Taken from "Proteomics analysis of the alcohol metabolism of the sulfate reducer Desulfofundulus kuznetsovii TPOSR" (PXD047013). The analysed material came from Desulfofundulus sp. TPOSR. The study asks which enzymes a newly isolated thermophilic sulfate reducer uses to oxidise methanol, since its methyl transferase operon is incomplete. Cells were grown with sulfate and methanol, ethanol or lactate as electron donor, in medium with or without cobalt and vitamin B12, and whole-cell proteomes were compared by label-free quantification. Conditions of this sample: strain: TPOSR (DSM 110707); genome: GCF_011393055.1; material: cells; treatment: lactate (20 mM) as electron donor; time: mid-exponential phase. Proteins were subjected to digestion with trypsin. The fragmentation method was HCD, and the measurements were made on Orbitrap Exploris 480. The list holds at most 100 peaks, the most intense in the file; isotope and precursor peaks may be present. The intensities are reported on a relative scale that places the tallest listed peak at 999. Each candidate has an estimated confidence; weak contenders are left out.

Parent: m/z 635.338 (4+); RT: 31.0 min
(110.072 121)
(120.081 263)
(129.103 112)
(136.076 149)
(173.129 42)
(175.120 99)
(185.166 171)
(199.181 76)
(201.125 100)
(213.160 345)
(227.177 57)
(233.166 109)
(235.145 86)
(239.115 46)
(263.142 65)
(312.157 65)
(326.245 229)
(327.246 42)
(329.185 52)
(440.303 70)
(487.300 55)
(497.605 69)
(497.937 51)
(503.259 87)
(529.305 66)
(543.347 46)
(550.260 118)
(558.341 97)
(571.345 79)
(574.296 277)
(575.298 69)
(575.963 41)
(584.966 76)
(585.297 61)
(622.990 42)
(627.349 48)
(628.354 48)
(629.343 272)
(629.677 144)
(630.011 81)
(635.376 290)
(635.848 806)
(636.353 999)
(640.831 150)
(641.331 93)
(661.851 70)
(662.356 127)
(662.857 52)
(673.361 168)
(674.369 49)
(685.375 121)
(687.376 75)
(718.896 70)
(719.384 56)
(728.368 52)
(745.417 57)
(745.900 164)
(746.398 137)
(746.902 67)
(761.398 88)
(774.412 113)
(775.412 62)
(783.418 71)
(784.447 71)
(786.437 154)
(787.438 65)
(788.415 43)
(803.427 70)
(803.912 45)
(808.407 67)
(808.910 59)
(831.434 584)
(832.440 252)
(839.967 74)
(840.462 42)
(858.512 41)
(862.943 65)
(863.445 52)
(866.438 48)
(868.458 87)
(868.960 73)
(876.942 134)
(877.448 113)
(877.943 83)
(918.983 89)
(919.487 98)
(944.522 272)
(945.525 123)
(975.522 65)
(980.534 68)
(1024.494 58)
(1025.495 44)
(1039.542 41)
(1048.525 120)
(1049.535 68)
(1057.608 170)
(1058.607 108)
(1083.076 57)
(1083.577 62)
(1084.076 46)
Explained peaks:
  175.12 y1+
  503.26 y5+
  574.30 y6+
  673.36 y7+
  980.53 y10+
  640.83 y12++
  745.90 y14++
  497.61 y14+++
  803.43 y15++
  440.30 b4+
  571.35 b5+
  628.35 b6+
  685.38 b7+
  786.44 b8+
  1048.53 b10+
  808.41 b15++
  876.94 b16++
  584.97 b16+++
  543.35 a5+
  110.07 imm H
  120.08 imm F
  136.08 imm Y
  497.94 y14+++ iso1
  575.30 y6+ iso1
  585.30 b16+++ iso1
  641.33 y12++ iso1
  674.37 y7+ iso1
  746.40 y14++ iso1
  746.90 y14++ iso2
  787.44 b8+ iso1
  808.91 b15++ iso1
  877.45 b16++ iso1
  877.94 b16++ iso2
  1049.54 b10+ iso1
Shortlist:
1) RLGIMGGTFDPIHYGHLVAAEGAR (confidence 90%)
Modifications: none
Share of listed intensity explained: 30%
Bond coverage: 15 of 23
Observed mass: 2537.323 Da
Order not shown by the fragments: R1-I4, P11-I12, H13-Y14, A20-A23
Further peaks fit a co-eluting peptide: LVLLGSEAAAVAR (2+, m/z 635.38): b2+ 213.16, b3+ 326.25, y5+ 487.30, y6+ 558.34, y8+ 774.41, y9+ 831.43, y10+ 944.52, y11+ 1057.61